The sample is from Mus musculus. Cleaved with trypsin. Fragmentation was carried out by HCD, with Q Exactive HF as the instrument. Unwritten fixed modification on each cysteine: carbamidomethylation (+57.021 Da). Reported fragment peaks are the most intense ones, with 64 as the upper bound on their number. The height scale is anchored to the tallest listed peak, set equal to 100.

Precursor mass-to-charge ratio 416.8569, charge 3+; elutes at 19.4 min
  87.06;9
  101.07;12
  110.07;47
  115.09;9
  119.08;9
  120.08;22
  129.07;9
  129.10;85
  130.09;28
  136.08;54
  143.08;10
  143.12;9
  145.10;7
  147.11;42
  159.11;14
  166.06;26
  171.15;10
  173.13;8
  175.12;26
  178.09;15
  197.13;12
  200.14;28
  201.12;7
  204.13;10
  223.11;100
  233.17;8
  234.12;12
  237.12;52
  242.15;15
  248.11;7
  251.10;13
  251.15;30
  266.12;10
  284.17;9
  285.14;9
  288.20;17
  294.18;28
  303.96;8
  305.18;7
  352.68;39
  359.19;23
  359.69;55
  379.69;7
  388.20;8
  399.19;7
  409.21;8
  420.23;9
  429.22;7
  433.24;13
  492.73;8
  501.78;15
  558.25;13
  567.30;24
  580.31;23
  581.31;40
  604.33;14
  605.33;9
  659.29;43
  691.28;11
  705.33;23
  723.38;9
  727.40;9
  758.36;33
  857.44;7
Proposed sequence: TYTCDAKDFK (0.99)
Modifications: only the fixed ones; Calculated mass: 1247.5492 Da; Precursor error: -0.3 ppm; Cleavages seen: 5 of 9; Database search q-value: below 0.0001; Protein: Titin (Ttn, A2ASS6); Location: 14142-14151; Species: Mus musculus; Precursor neutral mass: 1247.549 Da
Assigned peaks: 120.08 [immonium F] | 129.10 [y1-H2O] | 130.09 [y1-NH3] | 136.08 [immonium Y] | 147.11 [y1] | 237.12 [a2] | 294.18 [y2] | 409.21 [y3] | 492.73 [y8^2] | 723.38 [y6]